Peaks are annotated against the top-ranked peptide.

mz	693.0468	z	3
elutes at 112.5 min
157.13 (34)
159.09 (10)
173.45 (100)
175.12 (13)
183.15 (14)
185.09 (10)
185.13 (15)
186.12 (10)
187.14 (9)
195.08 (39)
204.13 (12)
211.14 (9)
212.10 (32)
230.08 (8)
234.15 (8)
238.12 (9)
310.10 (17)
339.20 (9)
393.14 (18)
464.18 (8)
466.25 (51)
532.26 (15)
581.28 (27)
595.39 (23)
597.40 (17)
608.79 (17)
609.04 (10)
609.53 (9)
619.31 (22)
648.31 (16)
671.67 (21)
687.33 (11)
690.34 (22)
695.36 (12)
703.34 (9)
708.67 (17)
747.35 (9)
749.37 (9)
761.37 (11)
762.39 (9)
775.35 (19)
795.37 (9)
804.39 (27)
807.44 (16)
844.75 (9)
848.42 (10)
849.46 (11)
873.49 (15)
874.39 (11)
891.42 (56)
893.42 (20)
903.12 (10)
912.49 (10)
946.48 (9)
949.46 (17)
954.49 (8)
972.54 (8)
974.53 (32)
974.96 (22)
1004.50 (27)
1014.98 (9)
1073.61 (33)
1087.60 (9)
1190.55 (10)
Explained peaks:
y8 891.42
b11 1073.61
b10 974.53
y9 1004.50
y7 804.39
y5 619.31
y6 690.34
y4 532.26
y1 175.12
y8-NH3 874.39
First choice: KPFIFVGGGAVLSNASDELR (confidence 90%)
Precursor error: +8.7 ppm
Share of listed intensity explained: 23%
Cleavages seen: 8 of 19
From protein: Acetolactate synthase (ilvB, A0A3E2VJR2)
Location: 205-224
Taxon: Enterocloster citroniae
Precursor neutral mass: 2076.119 Da
Residues the ladder does not order: K1-A10, D17-L19

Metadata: Sample conditions: material: cell lysate; treatment: vehicle (DMSO); time: 4 h. The protease used was trypsin. Measurements were performed with Orbitrap Fusion as the instrument.